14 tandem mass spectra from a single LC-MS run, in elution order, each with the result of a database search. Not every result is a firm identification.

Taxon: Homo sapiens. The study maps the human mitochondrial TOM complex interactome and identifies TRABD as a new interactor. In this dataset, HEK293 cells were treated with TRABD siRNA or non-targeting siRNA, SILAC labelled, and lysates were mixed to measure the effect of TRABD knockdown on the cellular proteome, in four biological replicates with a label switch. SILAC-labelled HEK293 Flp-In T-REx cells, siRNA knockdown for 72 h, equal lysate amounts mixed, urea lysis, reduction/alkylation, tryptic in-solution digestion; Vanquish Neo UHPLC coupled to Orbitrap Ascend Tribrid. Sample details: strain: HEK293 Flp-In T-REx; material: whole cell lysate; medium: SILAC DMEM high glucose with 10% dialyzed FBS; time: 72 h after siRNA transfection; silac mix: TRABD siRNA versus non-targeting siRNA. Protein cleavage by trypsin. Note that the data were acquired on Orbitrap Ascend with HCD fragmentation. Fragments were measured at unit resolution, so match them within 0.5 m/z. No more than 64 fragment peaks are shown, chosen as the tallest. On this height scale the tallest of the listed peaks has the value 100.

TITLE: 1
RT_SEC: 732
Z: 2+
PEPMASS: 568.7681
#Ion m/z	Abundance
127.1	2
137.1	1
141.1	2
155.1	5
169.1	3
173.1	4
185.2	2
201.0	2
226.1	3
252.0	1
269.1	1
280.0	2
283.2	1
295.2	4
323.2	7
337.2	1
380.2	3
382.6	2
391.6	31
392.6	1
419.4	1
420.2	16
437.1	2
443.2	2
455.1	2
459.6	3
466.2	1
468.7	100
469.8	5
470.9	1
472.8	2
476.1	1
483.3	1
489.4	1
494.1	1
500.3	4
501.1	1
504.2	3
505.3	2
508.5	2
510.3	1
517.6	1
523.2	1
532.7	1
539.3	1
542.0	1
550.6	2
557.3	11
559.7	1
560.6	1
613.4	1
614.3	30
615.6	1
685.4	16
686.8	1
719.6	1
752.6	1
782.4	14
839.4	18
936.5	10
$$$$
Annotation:
m/z 173.1: a2
m/z 280.0: b3-H2O
m/z 391.6: y10²⁺
m/z 420.2: y11²⁺
m/z 443.2: y5
m/z 468.7: y12²⁺
m/z 500.3: y6
m/z 501.1: y6 M+1
m/z 504.2: y13²⁺
m/z 557.3: y7
m/z 614.3: y8
m/z 685.4: y9
m/z 782.4: y10
m/z 839.4: y11
m/z 936.5: y12
Top hit: EAPGPAGGGGGGSR[+10.0083], 99%
Error: -2.6 ppm; Protein match: Telomerase RNA component interacting RNase (TRIR, Q9BQ61)

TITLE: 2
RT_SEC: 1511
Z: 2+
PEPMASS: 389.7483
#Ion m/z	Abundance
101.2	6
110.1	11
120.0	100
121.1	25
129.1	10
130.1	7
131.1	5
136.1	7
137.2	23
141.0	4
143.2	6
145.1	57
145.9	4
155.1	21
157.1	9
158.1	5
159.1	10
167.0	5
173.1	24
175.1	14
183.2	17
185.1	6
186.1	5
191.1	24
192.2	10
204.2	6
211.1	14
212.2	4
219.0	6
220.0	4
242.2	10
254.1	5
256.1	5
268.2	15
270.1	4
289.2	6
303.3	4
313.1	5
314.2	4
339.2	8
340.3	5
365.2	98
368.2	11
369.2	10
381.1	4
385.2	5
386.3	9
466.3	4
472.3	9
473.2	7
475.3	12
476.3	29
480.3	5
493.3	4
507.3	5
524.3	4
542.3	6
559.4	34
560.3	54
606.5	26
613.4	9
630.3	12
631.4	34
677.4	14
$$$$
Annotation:
m/z 137.2: y1-H2O
m/z 145.1: a2
m/z 155.1: y1
m/z 173.1: b2
m/z 268.2: y2 or b3-H2O
m/z 339.2: y6²⁺
m/z 365.2: y3
m/z 386.3: a4
m/z 476.3: y4-NH3
m/z 606.5: y5
m/z 677.4: y6
Top hit: TALQPLK[+8.0142], 99%
Error: -2.5 ppm; Protein match: CD276 antigen (CD276, Q5ZPR3)

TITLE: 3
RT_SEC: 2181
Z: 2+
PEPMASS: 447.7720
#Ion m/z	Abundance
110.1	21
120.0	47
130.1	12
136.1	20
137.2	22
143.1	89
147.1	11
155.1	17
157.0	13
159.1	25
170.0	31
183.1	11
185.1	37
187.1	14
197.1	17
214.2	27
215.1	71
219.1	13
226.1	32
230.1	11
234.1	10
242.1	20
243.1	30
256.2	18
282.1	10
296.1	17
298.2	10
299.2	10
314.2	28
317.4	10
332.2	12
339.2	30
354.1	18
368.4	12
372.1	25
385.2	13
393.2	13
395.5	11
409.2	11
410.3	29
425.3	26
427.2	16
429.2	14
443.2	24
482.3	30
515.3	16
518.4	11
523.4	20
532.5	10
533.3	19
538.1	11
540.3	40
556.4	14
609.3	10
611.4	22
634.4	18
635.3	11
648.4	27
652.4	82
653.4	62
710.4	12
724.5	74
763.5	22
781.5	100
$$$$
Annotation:
m/z 155.1: y1
m/z 215.1: a2
m/z 226.1: y2
m/z 243.1: b2
m/z 339.2: y3
m/z 354.1: b3-H2O
m/z 372.1: b3
m/z 410.3: y4
m/z 523.4: y5
m/z 556.4: b5
m/z 634.4: y6-H2O
m/z 652.4: y6
m/z 781.5: y7
Top hit: IEELALAK[+8.0142], 98%
Error: -2.1 ppm

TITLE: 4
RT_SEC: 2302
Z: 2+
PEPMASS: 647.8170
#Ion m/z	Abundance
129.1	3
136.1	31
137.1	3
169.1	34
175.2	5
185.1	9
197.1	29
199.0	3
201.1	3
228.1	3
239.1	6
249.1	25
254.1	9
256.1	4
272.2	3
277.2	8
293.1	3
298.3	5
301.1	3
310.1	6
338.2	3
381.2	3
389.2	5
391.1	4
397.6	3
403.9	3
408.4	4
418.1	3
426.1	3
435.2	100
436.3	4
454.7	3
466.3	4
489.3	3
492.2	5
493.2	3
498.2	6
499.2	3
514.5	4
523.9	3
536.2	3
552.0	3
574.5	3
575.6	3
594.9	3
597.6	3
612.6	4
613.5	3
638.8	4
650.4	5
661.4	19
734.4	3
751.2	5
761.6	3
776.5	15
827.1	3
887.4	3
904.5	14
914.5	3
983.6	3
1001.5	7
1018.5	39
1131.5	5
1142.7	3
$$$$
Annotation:
m/z 185.1: y1
m/z 249.1: a2
m/z 277.2: b2
m/z 298.3: y2
m/z 391.1: b3
m/z 498.2: y4
m/z 661.4: y5
m/z 776.5: y6
m/z 887.4: y7-NH3
m/z 904.5: y7
m/z 1001.5: y8-NH3
m/z 1018.5: y8
m/z 1131.5: y9
Top hit: YLNQDYEALR[+10.0083], 99%
Error: -2.7 ppm; Protein match: Calpain-2 catalytic subunit (CAPN2, P17655)

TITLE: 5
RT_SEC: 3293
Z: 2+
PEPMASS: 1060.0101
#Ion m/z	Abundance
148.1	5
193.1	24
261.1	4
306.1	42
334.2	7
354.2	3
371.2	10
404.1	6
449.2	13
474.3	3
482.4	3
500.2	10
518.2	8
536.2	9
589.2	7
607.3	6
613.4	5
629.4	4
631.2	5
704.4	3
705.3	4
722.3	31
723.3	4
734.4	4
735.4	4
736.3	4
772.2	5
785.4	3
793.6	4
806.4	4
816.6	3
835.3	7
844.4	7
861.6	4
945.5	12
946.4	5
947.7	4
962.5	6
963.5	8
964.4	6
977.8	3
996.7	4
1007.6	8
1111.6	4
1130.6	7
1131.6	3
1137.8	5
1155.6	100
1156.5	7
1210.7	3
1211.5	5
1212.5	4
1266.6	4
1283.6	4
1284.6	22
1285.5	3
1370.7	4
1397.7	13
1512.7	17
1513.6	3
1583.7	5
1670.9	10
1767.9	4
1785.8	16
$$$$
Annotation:
m/z 193.1: a1
m/z 306.1: a2
m/z 334.2: b2
m/z 354.2: y3-NH3
m/z 371.2: y3
m/z 449.2: b3
m/z 500.2: y4
m/z 518.2: b4-H2O
m/z 536.2: b4
m/z 589.2: b5-H2O
m/z 607.3: b5
m/z 629.4: y5
m/z 704.4: b6-H2O
m/z 722.3: b6
m/z 723.3: b6 M+1
m/z 835.3: b7
m/z 844.4: y7
m/z 945.5: y8
m/z 964.4: b8
m/z 1155.6: y10
m/z 1266.6: y11-H2O
m/z 1284.6: y11
m/z 1285.5: y11 M+1
m/z 1397.7: y12
m/z 1512.7: y13
m/z 1513.6: y13 M+1
m/z 1583.7: y14
m/z 1670.9: y15
m/z 1767.9: y16-H2O
m/z 1785.8: y16
Top hit: [+57.0215]-YIDSADLEPITSQEEPVR, 50%

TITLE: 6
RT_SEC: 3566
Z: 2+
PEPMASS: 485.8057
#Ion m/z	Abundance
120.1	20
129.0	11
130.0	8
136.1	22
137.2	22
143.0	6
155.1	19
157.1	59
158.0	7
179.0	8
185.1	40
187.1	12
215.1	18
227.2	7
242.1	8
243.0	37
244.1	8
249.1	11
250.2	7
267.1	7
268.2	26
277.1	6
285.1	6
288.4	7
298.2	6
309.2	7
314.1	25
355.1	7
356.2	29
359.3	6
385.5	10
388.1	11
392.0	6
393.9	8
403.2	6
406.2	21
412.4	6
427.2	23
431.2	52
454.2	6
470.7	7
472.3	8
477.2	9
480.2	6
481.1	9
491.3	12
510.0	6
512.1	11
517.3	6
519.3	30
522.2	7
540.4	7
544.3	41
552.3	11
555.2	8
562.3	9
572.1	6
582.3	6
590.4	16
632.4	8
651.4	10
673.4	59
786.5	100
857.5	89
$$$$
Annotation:
m/z 136.1: immonium Y
m/z 155.1: y1
m/z 157.1: a2
m/z 185.1: b2
m/z 268.2: y2
m/z 298.2: b3
m/z 393.9: y6²⁺
m/z 427.2: b4
m/z 431.2: y3
m/z 540.4: b5
m/z 544.3: y4
m/z 673.4: y5
m/z 786.5: y6
m/z 857.5: y7
Top hit: IAIEIYLK[+8.0142], 99%
Error: -2.2 ppm; Protein match: N-alpha-acetyltransferase 15, NatA auxiliary subunit (NAA15, Q9BXJ9)

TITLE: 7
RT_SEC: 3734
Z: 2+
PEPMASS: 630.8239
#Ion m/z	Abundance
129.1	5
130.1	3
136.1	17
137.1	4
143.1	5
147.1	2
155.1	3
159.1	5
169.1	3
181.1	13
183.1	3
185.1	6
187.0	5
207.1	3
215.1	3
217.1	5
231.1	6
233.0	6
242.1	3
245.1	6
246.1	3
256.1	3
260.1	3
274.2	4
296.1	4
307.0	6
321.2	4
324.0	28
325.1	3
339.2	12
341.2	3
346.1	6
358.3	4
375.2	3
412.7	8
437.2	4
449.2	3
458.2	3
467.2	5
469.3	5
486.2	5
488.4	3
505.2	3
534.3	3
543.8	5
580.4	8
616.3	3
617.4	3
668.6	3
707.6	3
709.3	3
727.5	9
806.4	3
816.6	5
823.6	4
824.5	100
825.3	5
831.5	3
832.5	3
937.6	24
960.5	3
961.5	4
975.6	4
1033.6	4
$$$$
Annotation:
m/z 185.1: y1
m/z 242.1: y2
m/z 296.1: a2
m/z 321.2: y3-H2O
m/z 324.0: b2
m/z 339.2: y3
m/z 437.2: b3
m/z 467.2: y4
m/z 534.3: b4
m/z 580.4: y5
m/z 727.5: y6
m/z 824.5: y7
m/z 937.6: y8
Top hit: YC[+57.0215]LPFLQPGR[+10.0083], 99%
Error: -2.2 ppm; Protein match: Exosome RNA helicase MTR4 (MTREX, P42285)

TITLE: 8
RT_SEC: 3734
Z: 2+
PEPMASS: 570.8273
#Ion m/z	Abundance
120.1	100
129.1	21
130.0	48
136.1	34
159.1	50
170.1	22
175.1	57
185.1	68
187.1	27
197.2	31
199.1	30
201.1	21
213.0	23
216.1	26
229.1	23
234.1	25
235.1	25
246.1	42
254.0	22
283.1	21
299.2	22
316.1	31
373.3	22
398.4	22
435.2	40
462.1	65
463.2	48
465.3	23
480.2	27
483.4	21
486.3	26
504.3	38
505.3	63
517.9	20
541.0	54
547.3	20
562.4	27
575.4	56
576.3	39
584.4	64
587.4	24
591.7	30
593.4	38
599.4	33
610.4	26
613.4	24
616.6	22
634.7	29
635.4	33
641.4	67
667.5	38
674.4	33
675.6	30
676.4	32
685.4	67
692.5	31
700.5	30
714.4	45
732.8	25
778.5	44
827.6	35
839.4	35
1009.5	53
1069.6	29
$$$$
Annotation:
m/z 185.1: y1
m/z 201.1: b2
m/z 373.3: y3
m/z 486.3: y4
m/z 599.4: y5
m/z 714.4: y6
m/z 827.6: y7
Top hit: EAILDIITSR[+10.0083], 90%
Error: -2.2 ppm; Protein match: Annexin A6 (ANXA6, P08133)

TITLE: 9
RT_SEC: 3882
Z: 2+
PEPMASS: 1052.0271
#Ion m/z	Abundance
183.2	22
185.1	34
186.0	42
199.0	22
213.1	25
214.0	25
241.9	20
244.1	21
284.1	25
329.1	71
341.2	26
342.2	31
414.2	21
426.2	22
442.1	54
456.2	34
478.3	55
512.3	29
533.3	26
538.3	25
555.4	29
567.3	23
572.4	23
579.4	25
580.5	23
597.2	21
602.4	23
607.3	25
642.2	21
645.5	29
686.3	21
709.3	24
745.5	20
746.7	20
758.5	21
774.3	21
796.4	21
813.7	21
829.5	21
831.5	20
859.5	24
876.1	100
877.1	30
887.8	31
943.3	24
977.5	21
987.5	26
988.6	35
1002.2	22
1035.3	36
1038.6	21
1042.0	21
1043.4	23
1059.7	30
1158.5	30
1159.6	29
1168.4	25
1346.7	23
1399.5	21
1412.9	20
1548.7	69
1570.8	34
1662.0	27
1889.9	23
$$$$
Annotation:
m/z 186.0: a2
m/z 214.0: b2
m/z 329.1: b3
m/z 414.2: a4
m/z 442.1: b4
m/z 478.3: y4
m/z 538.3: b5-NH3
m/z 555.4: b5
m/z 607.3: y5
m/z 642.2: b6
m/z 831.5: y14²⁺
m/z 859.5: y7
m/z 887.8: y15²⁺
m/z 987.5: b9
m/z 988.6: y8
m/z 1346.7: y11
m/z 1548.7: y13
m/z 1889.9: y16
Top hit: NVDLLSDMVQEHDEPILK[+8.0142], 99%
Error: -2.3 ppm; Protein match: Nucleosome assembly protein 1-like 1 (NAP1L1, P55209)

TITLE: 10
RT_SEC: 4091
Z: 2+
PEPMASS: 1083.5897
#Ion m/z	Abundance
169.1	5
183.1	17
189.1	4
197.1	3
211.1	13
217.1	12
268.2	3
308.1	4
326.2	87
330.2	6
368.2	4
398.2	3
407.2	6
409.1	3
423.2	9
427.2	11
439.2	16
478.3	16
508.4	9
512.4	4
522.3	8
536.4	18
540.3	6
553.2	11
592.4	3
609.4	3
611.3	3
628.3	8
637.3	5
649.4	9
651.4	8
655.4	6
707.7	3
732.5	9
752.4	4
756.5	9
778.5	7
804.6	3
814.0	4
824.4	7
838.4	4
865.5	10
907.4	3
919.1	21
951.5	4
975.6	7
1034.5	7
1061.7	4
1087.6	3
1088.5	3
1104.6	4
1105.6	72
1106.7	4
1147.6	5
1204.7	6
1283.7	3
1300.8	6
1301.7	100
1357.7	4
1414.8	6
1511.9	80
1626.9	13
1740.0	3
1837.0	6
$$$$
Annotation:
m/z 189.1: a2
m/z 217.1: b2
m/z 268.2: y2
m/z 330.2: b3
m/z 409.1: b4-H2O
m/z 427.2: b4
m/z 478.3: y4
m/z 512.4: a5
m/z 522.3: b5-H2O
m/z 540.3: b5
m/z 553.2: y10²⁺
m/z 592.4: y5
m/z 637.3: b6-H2O
m/z 649.4: y6
m/z 651.4: y12²⁺
m/z 655.4: b6
m/z 752.4: b7
m/z 756.5: y14²⁺
m/z 778.5: y7
m/z 814.0: y15²⁺
m/z 865.5: b8
m/z 907.4: y8
m/z 919.1: y17²⁺
m/z 975.6: y18²⁺
m/z 1061.7: b10
m/z 1087.6: y10-H2O
m/z 1088.5: y10-NH3
m/z 1105.6: y10
m/z 1106.7: y10 M+1
m/z 1204.7: y11
m/z 1283.7: y12-H2O
m/z 1301.7: y12
m/z 1414.8: y13
m/z 1511.9: y14
m/z 1626.9: y15
m/z 1740.0: y16
m/z 1837.0: y17
Top hit: SELPLDPLPVPTEEGNPLLK[+8.0142], 99%
Error: -2.9 ppm; Protein match: Neutral amino acid transporter B(0) (SLC1A5, Q15758)

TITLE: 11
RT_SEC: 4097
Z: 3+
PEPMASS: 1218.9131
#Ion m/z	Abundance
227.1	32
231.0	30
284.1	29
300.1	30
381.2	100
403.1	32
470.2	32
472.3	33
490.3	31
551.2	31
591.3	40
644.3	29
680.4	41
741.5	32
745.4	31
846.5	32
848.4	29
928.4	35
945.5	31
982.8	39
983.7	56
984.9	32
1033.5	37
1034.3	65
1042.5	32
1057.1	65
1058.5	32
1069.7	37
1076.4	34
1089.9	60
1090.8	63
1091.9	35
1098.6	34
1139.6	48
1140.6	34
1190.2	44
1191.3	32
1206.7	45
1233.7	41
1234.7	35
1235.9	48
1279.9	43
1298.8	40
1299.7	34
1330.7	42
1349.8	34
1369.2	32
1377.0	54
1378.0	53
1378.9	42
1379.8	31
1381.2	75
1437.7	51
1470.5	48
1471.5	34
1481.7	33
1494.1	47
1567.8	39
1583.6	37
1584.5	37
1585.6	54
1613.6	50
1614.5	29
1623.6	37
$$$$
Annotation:
m/z 284.1: y2
m/z 381.2: y3
m/z 551.2: y5
m/z 680.4: y6
m/z 1206.7: y21²⁺
m/z 1279.9: y22²⁺
m/z 1330.7: y23²⁺
m/z 1381.2: y24²⁺
m/z 1437.7: y25²⁺
m/z 1494.1: y26²⁺
m/z 1567.8: y27²⁺
m/z 1623.6: y14
Top hit: C[+57.0215]SEGSFLLTTFPR[+10.0083]PVTVEPMDQLDDEEGLPEK[+8.0142], 90%
Error: -1.7 ppm; Protein match: Non-POU domain-containing octamer-binding protein (NONO, Q15233)

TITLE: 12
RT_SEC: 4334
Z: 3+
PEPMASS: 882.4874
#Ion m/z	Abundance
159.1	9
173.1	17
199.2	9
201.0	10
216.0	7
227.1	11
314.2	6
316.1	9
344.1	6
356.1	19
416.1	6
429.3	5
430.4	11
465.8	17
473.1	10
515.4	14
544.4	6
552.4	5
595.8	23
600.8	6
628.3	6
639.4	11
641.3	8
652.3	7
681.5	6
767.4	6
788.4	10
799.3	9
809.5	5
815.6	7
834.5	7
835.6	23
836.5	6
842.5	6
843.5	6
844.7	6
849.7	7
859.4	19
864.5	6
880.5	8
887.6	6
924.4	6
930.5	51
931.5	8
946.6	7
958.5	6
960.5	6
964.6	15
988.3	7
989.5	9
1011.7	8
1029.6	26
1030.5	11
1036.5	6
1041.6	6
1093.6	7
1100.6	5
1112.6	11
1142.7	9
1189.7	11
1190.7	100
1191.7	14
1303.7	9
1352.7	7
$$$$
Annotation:
m/z 173.1: a2
m/z 199.2: b4²⁺
m/z 201.0: b2
m/z 430.4: b8²⁺
m/z 544.4: b5
m/z 552.4: y5
m/z 595.8: y11²⁺
m/z 639.4: y6
m/z 652.3: y12²⁺
m/z 835.6: y8
m/z 836.5: y8 M+1
m/z 859.4: b8
m/z 946.6: y9-H2O
m/z 960.5: a9
m/z 964.6: y9
m/z 1093.6: y10
m/z 1112.6: b11-H2O
m/z 1190.7: y11
m/z 1191.7: y11 M+1
m/z 1303.7: y12
Top hit: TVPVFESVEAAVLLPEEPVSQLGVK[+8.0142], 90%
Error: -1.9 ppm; Protein match: Transducin beta-like protein 3 (TBL3, Q12788)

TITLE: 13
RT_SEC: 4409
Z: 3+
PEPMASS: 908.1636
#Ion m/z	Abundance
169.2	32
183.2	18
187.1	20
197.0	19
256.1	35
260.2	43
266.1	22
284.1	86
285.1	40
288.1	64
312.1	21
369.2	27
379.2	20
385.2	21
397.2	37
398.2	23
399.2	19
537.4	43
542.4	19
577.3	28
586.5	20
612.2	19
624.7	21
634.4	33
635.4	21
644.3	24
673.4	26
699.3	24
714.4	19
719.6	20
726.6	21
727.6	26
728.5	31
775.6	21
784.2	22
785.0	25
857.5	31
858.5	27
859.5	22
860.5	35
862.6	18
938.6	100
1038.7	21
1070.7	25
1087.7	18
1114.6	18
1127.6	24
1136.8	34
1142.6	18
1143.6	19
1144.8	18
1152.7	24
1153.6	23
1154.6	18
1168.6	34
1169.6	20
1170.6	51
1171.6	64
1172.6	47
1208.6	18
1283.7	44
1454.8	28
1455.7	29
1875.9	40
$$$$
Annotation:
m/z 260.2: a2
m/z 266.1: y2-H2O
m/z 284.1: y2
m/z 288.1: b2
m/z 537.4: y5
m/z 673.4: y6
m/z 699.3: y13²⁺
m/z 938.6: y17²⁺
m/z 1038.7: y19²⁺
m/z 1070.7: y10-NH3
m/z 1087.7: y10
m/z 1127.6: y21-H2O²⁺
m/z 1136.8: y21²⁺
m/z 1142.6: b20²⁺
m/z 1283.7: y12
m/z 1875.9: y17
Top hit: TWYPVSIPAFYNPVTSLLK[+8.0142]PVGEK[+8.0142], 90%
Error: -2.3 ppm; Protein match: Ribosome biogenesis protein BMS1 homolog (BMS1, Q14692)

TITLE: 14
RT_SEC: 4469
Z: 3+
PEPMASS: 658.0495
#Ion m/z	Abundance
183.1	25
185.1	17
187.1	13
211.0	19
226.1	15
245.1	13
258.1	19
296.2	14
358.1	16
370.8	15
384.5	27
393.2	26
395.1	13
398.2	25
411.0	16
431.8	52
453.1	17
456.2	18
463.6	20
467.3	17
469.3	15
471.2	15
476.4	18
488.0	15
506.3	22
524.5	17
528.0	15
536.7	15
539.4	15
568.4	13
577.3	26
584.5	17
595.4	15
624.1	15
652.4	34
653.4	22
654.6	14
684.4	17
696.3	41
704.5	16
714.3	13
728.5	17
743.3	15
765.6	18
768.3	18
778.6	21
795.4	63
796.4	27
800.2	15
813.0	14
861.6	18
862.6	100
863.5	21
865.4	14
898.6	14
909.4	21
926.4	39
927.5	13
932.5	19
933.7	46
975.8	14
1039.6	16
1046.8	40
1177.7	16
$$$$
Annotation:
m/z 431.8: y8²⁺
m/z 467.3: y9²⁺
m/z 471.2: b4
m/z 539.4: y5
m/z 568.4: b5
m/z 595.4: b11-H2O²⁺
m/z 652.4: y6
m/z 696.3: b6
m/z 765.6: y7
m/z 795.4: b7
m/z 796.4: b7 M+1
m/z 862.6: y8
m/z 863.5: y8 M+1
m/z 909.4: b8-NH3 or b17²⁺
m/z 926.4: b8
m/z 927.5: b8 M+1
m/z 933.7: y9
m/z 1039.6: b9
m/z 1046.8: y10
m/z 1177.7: y11
Top hit: INQDPQVMLAPLISIALK[+8.0142], 99%
Error: -2.6 ppm; Protein match: Phosphoglucomutase-1 (PGM1, P36871)